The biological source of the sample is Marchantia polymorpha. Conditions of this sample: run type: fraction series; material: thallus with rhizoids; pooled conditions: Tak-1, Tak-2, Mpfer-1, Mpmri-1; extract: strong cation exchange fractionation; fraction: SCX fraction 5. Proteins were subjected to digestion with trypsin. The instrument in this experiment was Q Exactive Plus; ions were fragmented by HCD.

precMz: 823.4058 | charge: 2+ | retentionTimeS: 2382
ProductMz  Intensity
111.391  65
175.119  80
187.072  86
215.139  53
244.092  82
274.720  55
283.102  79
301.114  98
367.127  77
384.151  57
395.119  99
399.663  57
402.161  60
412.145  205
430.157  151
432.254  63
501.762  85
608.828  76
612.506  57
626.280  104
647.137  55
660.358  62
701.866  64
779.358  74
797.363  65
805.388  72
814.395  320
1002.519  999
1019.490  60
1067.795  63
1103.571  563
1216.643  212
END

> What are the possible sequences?
ENGEITPSSAIDKER, 0.99

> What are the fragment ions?
y1 = 175.119; internal GE = 187.072; internal IT = 215.139; b2 = 244.092; b3-H2O = 283.102; b3 = 301.114; a4 = 402.161; b4-H2O = 412.145; b4 = 430.157; y3 = 432.254; y9++ = 501.762; y11++ = 608.828; b6-H2O = 626.280; y5 = 660.358; y13++ = 701.866; p-H2O++ = 814.395; y9 = 1002.519; y10 = 1103.571; y11 = 1216.643